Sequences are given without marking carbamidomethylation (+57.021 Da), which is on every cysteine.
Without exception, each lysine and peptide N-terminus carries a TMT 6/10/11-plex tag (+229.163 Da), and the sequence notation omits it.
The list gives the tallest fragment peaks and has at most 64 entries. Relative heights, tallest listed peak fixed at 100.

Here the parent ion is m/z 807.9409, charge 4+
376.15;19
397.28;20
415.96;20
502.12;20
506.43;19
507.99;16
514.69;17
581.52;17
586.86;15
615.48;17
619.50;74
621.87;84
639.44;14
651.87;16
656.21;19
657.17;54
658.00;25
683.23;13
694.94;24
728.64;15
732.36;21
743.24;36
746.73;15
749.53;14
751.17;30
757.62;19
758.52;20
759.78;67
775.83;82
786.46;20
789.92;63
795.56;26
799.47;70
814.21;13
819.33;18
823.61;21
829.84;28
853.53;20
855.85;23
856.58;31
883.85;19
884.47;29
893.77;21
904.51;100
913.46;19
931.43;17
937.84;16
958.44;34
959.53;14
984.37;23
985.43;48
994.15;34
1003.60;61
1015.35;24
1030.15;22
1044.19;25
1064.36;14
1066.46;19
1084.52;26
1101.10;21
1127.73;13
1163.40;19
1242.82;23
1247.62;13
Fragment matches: [(397.28, "b2-H2O"), (615.48, "b4"), (619.50, "y5"), (728.64, "b5"), (732.36, "y6"), (759.78, "y14++"), (799.47, "b14++"), (904.51, "y8"), (958.44, "y18++"), (994.15, "y19++"), (1003.60, "y9"), (1163.40, "b21++"), (1242.82, "b10")]
Peptide call: ANTVLTSLNVAGNLITDEGIVN[+0.9840]GLAEMLR, strong, 85%
Molecular formula: C136[13C]4H239N36[15N]O47S
Theoretical neutral mass: 3227.7274 Da
Error: +2.2 ppm
Matched intensity: 31%
Bond coverage: 10 of 28
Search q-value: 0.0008
Organism: Paratrimastix pyriformis
Residues the ladder does not order: A1-V4, T6-V10, G12-L14, T16-I20, N22-G23, A25-R29

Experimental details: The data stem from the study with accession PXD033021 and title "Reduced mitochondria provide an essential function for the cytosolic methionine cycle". Sample origin: Paratrimastix pyriformis. The digestion used trypsin. Note that the data were acquired on Orbitrap Fusion with CID fragmentation. Fragment tolerance: 0.5 m/z.